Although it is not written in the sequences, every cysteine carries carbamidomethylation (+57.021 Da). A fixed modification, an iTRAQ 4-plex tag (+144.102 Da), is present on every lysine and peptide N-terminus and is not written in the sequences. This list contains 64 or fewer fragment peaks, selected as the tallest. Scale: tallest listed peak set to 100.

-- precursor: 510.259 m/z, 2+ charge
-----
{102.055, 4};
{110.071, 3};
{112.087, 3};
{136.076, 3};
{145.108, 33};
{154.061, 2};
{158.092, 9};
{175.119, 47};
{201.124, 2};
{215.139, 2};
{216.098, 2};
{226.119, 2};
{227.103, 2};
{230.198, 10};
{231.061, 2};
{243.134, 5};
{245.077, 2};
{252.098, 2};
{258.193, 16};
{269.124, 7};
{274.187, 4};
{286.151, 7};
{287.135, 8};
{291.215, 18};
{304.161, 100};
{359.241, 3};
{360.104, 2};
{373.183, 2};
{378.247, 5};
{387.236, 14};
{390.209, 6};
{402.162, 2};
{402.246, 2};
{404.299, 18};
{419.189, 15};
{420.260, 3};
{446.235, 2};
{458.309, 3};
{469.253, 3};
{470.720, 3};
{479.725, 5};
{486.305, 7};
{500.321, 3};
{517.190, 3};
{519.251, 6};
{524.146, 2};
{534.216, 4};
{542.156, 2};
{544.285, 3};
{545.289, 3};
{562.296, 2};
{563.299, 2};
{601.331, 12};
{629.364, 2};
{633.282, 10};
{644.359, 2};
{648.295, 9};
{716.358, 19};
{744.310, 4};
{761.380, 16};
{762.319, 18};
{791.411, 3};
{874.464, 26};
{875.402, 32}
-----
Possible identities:
1. IEVDDER	very high
Modified residues: only the fixed ones | Molecular formula: C39[13C]3H70N11[15N]O17 | Calculated monoisotopic mass: 1018.5053 Da | Matched intensity: 62% | Bond coverage: 6 of 6 | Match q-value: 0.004 | From protein: Small ribosomal subunit protein eS6 (Rps6, P62754) | Position in protein: 16-22 | Organism: Mus musculus | Order not shown by the fragments: none
Marked peaks: 175.119 is y1 | 304.161 is y2 | 419.189 is y3 | 534.216 is y4 | 633.282 is y5 | 762.319 is y6 | 258.193 is b1 | 387.236 is b2 | 486.305 is b3 | 601.331 is b4 | 716.358 is b5 | 158.092 is y1-17 | 286.151 is y2-18 | 287.135 is y2-17 | 402.162 is y3-17 | 517.190 is y4-17 | 744.310 is y6-18 | 230.198 is a1 | 359.241 is a2 | 458.309 is a3 | 231.061 is int. DD | 245.077 is int. DE | 360.104 is int. DDE | 102.055 is imm. E | 112.087 is imm. R-17 | 145.108 is intact tag

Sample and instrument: This sample is of Mus musculus origin. The sample: material: sperm; itraq mix: Cmtm4 knockout and wild type. Peptides were produced with trypsin as the protease. Measured on Q Exactive.